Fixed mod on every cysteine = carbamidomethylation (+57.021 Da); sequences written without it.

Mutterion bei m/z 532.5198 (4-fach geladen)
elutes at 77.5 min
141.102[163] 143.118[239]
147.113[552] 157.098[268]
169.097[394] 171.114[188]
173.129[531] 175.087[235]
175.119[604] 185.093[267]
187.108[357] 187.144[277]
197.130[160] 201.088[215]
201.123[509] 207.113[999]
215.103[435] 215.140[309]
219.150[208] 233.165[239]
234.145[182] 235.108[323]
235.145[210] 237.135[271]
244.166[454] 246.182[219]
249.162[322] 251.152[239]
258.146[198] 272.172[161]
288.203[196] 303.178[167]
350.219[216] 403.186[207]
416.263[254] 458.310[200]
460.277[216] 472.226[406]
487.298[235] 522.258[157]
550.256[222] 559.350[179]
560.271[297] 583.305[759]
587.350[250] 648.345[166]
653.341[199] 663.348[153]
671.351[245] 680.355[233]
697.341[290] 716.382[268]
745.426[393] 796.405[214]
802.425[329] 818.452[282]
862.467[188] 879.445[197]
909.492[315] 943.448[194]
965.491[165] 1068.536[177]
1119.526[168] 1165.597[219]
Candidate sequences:
#1 AHGHFLFVVGEDDKNLNSK (prob. 90%)
Mods: none
Calculated monoisotopic mass: 2126.0545 Da
Protein match: Bile acid-CoA:amino acid N-acyltransferase (Baat, Q63276)
Protein positions: 316-334
Protein's organism: Rattus norvegicus
Observed mass: 2126.050 Da
Order not fixed by the main ion series: A1-H4, F7-V8, G10-D12, K14-N17
Identified fragments:
141.102[163] [n/a] 143.118[239] [n/a]
147.113[552] [y1+] 157.098[268] [n/a]
169.097[394] [n/a] 171.114[188] [n/a]
173.129[531] [n/a] 175.087[235] [n/a]
175.119[604] [n/a] 185.093[267] [n/a]
187.108[357] [n/a] 187.144[277] [n/a]
197.130[160] [n/a] 201.088[215] [n/a]
201.123[509] [n/a] 207.113[999] [n/a]
215.103[435] [n/a] 215.140[309] [n/a]
219.150[208] [n/a] 233.165[239] [n/a]
234.145[182] [y2+] 235.108[323] [n/a]
235.145[210] [y6+++] 237.135[271] [n/a]
244.166[454] [n/a] 246.182[219] [n/a]
249.162[322] [n/a] 251.152[239] [n/a]
258.146[198] [n/a] 272.172[161] [n/a]
288.203[196] [n/a] 303.178[167] [n/a]
350.219[216] [n/a] 403.186[207] [b4+]
416.263[254] [n/a] 458.310[200] [n/a]
460.277[216] [n/a] 472.226[406] [n/a]
487.298[235] [n/a] 522.258[157] [a5+]
550.256[222] [b5+] 559.350[179] [n/a]
560.271[297] [y10++] 583.305[759] [n/a]
587.350[250] [n/a] 648.345[166] [n/a]
653.341[199] [n/a] 663.348[153] [b6+]
671.351[245] [n/a] 680.355[233] [n/a]
697.341[290] [n/a] 716.382[268] [n/a]
745.426[393] [n/a] 796.405[214] [n/a]
802.425[329] [n/a] 818.452[282] [y7+]
862.467[188] [n/a] 879.445[197] [n/a]
909.492[315] [b8+] 943.448[194] [n/a]
965.491[165] [n/a] 1068.536[177] [n/a]
1119.526[168] [y10+] 1165.597[219] [n/a]

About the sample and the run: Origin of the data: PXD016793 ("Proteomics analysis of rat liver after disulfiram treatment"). The sample under study is from Rattus norvegicus. Sample conditions: strain: Sprague-Dawley; material: liver; treatment: disulfiram; dose: 100 mg/kg body weight; medium: standard diet; time: 12 weeks. Protease used: trypsin. Tandem mass spectra were obtained on Q Exactive by means of HCD fragmentation.